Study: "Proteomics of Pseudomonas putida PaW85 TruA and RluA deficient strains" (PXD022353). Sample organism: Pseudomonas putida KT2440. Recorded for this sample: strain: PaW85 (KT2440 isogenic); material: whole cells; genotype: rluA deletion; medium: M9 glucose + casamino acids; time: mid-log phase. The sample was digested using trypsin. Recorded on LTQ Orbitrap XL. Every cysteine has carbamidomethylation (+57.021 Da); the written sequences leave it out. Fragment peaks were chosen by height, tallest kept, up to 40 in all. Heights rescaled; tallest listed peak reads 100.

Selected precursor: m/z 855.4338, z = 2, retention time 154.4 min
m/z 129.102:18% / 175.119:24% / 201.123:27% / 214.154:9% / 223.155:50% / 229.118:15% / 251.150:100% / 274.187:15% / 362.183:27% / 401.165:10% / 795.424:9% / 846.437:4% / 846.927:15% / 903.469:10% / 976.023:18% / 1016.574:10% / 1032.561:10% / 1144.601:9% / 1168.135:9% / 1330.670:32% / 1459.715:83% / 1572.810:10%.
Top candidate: HLEGEQLNAMIAEVR, probability 0.99
Precursor error: -2.1 ppm | Explained intensity: 81%
Assignments: 175.119 -> y1+; 201.123 -> int. EV-CO; 223.155 -> a2+; 229.118 -> int. EV; 251.150 -> b2+; 274.187 -> y2+; 362.183 -> b3-H2O+; 846.927 -> parent-NH3++; 903.469 -> y8+; 1144.601 -> y10+; 1330.670 -> y12+; 1459.715 -> y13+; 1572.810 -> y14+